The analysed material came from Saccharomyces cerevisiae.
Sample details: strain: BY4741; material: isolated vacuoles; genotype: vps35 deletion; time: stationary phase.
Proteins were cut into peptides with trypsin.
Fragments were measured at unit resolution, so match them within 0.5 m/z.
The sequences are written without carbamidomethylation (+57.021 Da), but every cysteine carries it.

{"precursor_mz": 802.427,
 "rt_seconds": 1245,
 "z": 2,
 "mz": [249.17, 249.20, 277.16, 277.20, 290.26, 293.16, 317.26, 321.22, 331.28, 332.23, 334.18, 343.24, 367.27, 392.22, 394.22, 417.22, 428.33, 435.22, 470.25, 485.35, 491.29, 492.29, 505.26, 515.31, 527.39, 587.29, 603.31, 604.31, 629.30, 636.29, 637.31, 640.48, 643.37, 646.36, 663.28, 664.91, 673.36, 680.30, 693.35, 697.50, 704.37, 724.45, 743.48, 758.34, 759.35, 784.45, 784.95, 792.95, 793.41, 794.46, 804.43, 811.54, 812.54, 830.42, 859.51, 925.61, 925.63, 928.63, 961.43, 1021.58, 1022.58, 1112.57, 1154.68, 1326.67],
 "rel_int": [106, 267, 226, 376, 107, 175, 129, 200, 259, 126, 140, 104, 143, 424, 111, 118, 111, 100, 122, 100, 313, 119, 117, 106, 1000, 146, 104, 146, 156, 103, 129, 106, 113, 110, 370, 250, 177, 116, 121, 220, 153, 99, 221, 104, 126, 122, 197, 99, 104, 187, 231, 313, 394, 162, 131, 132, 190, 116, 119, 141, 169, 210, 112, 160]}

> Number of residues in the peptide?
15 residues long.

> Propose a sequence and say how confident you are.
FEGTNMINGLPVAIK
Probability: 99%

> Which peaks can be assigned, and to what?
a2 at 249.20; b2 at 277.20; y3 at 331.28; b3 at 334.18; b4-H2O at 417.22; b4 at 435.22; y5 at 527.39; y6 at 640.48; b6-NH3 at 663.28; b6 at 680.30; y7 at 697.50; y8 at 811.54; b13-H2O at 1326.67

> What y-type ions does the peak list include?
y3, y5, y6, y7 and y8.

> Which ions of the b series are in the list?
b2, b3, b4 and b6.